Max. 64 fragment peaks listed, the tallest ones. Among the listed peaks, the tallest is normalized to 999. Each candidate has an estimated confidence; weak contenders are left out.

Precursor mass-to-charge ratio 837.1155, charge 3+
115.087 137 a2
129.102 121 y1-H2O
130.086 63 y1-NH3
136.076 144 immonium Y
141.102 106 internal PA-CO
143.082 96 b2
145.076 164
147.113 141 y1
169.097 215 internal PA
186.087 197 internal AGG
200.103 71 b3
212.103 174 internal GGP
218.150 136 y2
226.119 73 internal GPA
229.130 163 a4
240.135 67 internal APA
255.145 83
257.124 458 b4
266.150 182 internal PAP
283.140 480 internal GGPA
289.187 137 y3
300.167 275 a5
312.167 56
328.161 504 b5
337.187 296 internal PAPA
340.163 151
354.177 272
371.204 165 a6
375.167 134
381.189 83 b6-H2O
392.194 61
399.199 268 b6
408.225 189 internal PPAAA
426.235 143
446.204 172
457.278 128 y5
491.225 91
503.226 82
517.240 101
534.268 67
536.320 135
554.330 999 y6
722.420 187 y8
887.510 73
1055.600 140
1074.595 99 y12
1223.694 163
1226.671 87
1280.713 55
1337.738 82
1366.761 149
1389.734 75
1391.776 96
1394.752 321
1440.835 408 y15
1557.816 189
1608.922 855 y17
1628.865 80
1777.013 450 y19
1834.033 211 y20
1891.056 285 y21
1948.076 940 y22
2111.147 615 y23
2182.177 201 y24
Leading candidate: AAGGAAYGGGPAPAPLRPSPAPAPPAAAK - 0.99
Formula: C113H177N33O32
Explained intensity: 76%
Precursor neutral mass: 2508.325 Da
Order not fixed by the main ion series: P11-A12, P13-A14, P15-R17, P18-A21, P22-A23, P25-A26

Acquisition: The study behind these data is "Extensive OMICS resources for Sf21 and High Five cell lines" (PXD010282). The study's record names Spodoptera frugiperda and Trichoplusia ni. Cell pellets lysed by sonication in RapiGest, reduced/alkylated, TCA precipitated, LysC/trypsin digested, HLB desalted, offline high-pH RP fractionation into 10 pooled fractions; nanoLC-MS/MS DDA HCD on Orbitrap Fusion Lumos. Sample conditions: strain: Sf21; material: cells; extract: tryptic peptides, high pH reversed-phase prefractionated; method: MaxQuant Andromeda peak list, HCD FTMS. Digestion protease: trypsin. Peaks come from MaxQuant's processed lists, in which most multiply charged fragments are given as 1+.